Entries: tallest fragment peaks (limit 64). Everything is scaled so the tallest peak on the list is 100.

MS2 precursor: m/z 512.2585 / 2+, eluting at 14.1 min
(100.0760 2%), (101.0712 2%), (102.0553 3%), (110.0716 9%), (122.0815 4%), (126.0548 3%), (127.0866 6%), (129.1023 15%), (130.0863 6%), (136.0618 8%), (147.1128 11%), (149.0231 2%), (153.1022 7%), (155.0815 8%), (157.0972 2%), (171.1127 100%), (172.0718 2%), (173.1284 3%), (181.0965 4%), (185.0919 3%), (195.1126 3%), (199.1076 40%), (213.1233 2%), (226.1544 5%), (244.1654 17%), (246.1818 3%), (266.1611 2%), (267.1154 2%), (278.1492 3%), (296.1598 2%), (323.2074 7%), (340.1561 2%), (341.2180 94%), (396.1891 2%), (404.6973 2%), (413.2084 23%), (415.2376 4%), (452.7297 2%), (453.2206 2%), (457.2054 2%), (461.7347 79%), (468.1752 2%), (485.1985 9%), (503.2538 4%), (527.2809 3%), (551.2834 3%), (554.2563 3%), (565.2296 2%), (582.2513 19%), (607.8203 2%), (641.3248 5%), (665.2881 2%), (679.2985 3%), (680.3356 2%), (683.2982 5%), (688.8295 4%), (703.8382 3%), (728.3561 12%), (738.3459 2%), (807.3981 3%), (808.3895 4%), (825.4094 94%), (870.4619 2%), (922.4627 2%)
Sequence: TPPGSGE[Carbamidomethyl]PPK
Certainty: 0.55
Measured neutral mass: 1022.502 Da
Assigned peaks: 147.1128 is y1, 244.1654 is y2, 341.2180 is y3, 527.2809 is y4, 728.3561 is y7, 825.4094 is y8, 413.2084 is y8^2, 922.4627 is y9, 461.7347 is y9^2, 199.1076 is b2, 296.1598 is b3, 683.2982 is b7, 129.1023 is y1-H2O, 130.0863 is y1-NH3, 226.1544 is y2-H2O, 323.2074 is y3-H2O, 807.3981 is y8-H2O, 808.3895 is y8-NH3, 404.6973 is y8-NH3^2, 452.7297 is y9-H2O^2, 453.2206 is y9-NH3^2, 181.0965 is b2-H2O, 278.1492 is b3-H2O, 665.2881 is b7-H2O, 171.1127 is a2, 503.2538 is p-H2O^2, 127.0866 is int. PG-CO, 155.0815 is int. PG, 195.1126 is int. PP, 396.1891 is int. PPGSG, 485.1985 is int. PGSGE[Carbamidomethyl], 582.2513 is int. PPGSGE[Carbamidomethyl]

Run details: Peptides were produced with trypsin as the protease. These spectra were measured on Q Exactive.